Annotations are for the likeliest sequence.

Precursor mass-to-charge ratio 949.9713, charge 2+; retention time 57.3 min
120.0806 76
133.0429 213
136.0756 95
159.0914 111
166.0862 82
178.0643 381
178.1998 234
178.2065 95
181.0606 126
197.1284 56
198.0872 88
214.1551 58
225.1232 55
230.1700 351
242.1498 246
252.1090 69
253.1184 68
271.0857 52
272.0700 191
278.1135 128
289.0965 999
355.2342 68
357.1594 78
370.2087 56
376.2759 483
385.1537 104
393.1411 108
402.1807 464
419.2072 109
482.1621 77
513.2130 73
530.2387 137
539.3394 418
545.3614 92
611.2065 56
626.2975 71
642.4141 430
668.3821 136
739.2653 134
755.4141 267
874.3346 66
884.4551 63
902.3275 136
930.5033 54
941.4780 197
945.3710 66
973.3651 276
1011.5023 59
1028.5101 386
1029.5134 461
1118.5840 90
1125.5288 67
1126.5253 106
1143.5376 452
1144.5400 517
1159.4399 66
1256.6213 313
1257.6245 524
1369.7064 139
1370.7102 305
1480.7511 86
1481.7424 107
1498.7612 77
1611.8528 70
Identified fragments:
y1 +K[TMT6plex]: 376.2759
y2 +Y: 539.3394
y3 +E: 668.3821
y4 +S: 755.4141
y5 +E: 884.4551
y6 +G: 941.4780
y7 +S: 1028.5101
y8 +D: 1143.5376
y9 +L: 1256.6213
y10 +L: 1369.7064
b2 +C[Carbamidomethyl]Q: 289.0965
b3 +L: 402.1807
b4 +Q: 530.2387
b10: 1144.5400
y8-H2O: 1125.5288
b2-H2O: 271.0857
b2-NH3: 272.0700
b3-NH3: 385.1537
b4-NH3: 513.2130
b5-NH3: 626.2975
b10-H2O: 1126.5253
a1: 133.0429
int(QL-CO): 214.1551
int(QL): 242.1498
int(LQL): 355.2342
int(QLQ): 370.2087
Imm-Y: 136.0756
whole tag: 230.1700
y7 iso1: 1029.5134
Candidate: C[Carbamidomethyl]QLQLLDSGESEYK[TMT6plex], 99%
Protein: Protein mono-ADP-ribosyltransferase PARP3 (Parp3, Q3ULW8); Location: 324-337; Protein's organism: Mus musculus; Neutral mass: 1897.928 Da; Stretches of unproven order: C1-Q2

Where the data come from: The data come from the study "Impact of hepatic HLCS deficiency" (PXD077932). Species sampled: Mus musculus. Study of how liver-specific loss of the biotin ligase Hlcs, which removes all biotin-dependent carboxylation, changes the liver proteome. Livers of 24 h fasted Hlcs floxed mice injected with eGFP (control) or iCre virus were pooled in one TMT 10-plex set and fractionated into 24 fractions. Experimental condition: run type: fraction series; material: liver; genotype: Hlcs floxed; time: 24 h fasted; tmt mix: eGFP-injected control and iCre-injected Hlcs liver knockout; fraction: 23. The proteins had been digested by trypsin. Spectra were acquired by HCD fragmentation; the instrument was Orbitrap Fusion Lumos.